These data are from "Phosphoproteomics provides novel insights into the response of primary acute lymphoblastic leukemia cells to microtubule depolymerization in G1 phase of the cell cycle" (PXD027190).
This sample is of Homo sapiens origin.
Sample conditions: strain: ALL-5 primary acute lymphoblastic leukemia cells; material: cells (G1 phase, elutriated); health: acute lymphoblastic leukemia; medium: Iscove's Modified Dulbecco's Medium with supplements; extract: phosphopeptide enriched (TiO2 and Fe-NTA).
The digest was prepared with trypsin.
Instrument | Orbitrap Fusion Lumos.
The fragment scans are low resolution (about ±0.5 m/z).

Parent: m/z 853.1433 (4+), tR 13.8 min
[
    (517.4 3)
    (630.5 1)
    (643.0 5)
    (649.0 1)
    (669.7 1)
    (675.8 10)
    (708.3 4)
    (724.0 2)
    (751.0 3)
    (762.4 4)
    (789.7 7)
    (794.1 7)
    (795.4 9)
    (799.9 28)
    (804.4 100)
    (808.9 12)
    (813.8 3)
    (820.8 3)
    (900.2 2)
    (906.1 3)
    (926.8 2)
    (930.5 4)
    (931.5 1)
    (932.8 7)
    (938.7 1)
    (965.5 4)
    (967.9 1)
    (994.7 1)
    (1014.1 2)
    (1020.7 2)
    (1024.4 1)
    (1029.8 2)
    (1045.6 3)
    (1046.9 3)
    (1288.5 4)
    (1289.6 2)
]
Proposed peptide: [TMT6plex]-AAEEQGDDQDSEK[TMT6plex]S[Phospho]K[TMT6plex]PAGS[Phospho]DGERR
Reliability: 0.45
Not ruled out: [TMT6plex]-AAEEQGDDQDS[Phospho]EK[TMT6plex]SK[TMT6plex]PAGS[Phospho]DGERR, 0.35; [TMT6plex]-AAEEQGDDQDS[Phospho]EK[TMT6plex]S[Phospho]K[TMT6plex]PAGSDGERR, 0.05
Protein: Heterogeneous nuclear ribonucleoprotein U-like protein 2 (HNRNPUL2, Q1KMD3) | Taxon: Homo sapiens
Ion assignments, taking the likeliest candidate:
517.4 y4
675.8 y14-H3PO4(3+)
708.3 y14(3+)
930.5 b7
931.5 b7 iso1
932.8 b20-H3PO4(3+)
1045.6 b8
1046.9 b23-H3PO4(3+)
1288.5 b10
1289.6 b10 iso1